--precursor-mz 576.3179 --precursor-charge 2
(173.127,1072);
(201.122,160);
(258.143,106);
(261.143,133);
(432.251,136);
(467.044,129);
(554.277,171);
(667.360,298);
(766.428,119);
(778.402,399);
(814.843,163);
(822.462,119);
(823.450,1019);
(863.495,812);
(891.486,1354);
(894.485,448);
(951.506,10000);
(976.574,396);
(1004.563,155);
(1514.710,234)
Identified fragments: none made
Call: no peptide assigned

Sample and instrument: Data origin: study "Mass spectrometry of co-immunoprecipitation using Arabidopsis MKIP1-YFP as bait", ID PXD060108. Sample origin: Arabidopsis thaliana. Sample conditions: strain: Col-0; extract: anti-YFP co-immunoprecipitate. Protein digestion was performed with trypsin. Acquisition was done on Q Exactive. Multiply charged fragments may be listed at their singly charged m/z, since the data were charge-deconvoluted.